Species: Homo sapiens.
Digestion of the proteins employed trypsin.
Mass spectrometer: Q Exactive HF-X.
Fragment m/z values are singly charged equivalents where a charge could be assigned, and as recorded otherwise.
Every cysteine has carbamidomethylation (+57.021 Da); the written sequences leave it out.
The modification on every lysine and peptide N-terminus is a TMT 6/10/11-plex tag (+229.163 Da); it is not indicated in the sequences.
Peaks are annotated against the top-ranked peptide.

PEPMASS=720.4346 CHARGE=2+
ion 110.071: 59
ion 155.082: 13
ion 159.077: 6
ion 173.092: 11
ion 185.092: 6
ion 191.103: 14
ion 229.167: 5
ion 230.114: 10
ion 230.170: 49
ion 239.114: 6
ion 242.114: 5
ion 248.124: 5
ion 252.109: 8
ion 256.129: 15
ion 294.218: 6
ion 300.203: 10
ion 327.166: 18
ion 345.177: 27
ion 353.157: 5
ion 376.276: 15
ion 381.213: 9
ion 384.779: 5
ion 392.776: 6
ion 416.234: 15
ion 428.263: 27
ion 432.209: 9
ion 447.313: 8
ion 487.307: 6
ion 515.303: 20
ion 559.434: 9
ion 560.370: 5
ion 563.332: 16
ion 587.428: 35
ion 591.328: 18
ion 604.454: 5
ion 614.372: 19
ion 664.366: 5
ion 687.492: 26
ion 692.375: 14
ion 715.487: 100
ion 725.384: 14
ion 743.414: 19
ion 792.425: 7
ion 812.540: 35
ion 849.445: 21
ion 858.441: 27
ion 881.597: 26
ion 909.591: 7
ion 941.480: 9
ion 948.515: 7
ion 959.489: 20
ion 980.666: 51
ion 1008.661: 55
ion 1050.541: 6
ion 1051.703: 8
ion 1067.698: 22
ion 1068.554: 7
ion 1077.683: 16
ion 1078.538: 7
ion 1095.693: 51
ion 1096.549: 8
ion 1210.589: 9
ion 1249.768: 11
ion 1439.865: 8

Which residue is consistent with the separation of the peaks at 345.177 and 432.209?
The gap is 87.032, which matches serine (S), residue mass 87.032.

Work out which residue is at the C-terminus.
That is alanine (A).

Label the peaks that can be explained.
{"191.103": "y2 +TA", "248.124": "y3 +G", "345.177": "y4 +P", "432.209": "y5 +S", "725.384": "y8 +PPV", "587.428": "b1 +K", "715.487": "b2 +Q", "812.540": "b3 +P", "909.591": "b4 +P", "1008.661": "b5 +V", "1095.693": "b6 +S", "1249.768": "b8 +PG", "173.092": "y2-18", "230.114": "y3-18", "327.166": "y4-18", "1077.683": "b6-18", "559.434": "a1", "687.492": "a2", "881.597": "a4", "980.666": "a5", "1067.698": "a6", "1439.865": "precursor", "155.082": "PG internal", "159.077": "GT internal", "185.092": "SP internal", "242.114": "SPG internal", "256.129": "PGT internal", "381.213": "PPVS internal", "230.170": "intact tag"}

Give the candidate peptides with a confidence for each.
KQPPVSPGTA
Est. probability: 99%

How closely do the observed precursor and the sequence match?
m/z calculated: 720.4348. Resulting error: -0.2 ppm.

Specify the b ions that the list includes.
b1, b2, b3, b4, b5, b6 and b8.

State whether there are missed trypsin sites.
Yes; the enzyme missed 1, after K1.